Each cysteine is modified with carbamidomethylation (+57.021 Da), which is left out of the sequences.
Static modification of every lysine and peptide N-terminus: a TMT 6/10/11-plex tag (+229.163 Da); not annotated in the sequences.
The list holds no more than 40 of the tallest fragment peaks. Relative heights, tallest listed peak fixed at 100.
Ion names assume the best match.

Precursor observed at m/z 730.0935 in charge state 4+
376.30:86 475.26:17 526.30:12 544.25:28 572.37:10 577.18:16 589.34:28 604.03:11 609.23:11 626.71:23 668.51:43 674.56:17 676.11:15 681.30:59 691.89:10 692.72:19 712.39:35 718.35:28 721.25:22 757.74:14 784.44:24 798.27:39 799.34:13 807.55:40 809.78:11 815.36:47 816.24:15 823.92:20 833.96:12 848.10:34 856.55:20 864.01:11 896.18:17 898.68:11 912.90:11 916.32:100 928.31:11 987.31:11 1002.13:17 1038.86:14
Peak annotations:
376.30	y1 +K
475.26	y2 +V
589.34	y3 +N
718.35	y4 +E
784.44	y11++
833.96	y12++ +V
898.68	y13++ +E
896.18	b5
856.55	b12++
912.90	b13++ +L
757.74	b11-H3PO4++
807.55	b12-H3PO4++
864.01	b13-H3PO4++
928.31	b14-H3PO4++
1002.13	b15-H3PO4++
798.27	b5-H3PO4 or b11-H2O++
Candidates:
  QQDS(ph)QPEEVM(ox)DVLEM(ox)VENVK 90%
Modified residues: phosphorylation on S4, oxidation on M10 and oxidation on M15 | Calculated mass: 2916.3540 Da | Mass error: -3.1 ppm | Explained intensity: 39% | Cleavages seen: 10 of 19 | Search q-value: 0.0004 | From protein: Pinin (PNN, Q9H307) | Neutral mass: 2916.345 Da | Residues the ladder does not order: Q1-Q5, P6-E7, M10-V12, E14-V16

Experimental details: The material is from Homo sapiens. Sample details: strain: HEK293T; material: cells; extract: phosphopeptide enrichment (Fe-NTA); fraction: 3. The proteins had been digested by trypsin. Fragmentation: CID; instrument: Orbitrap Fusion Lumos. Fragment m/z values are accurate only to about 0.5.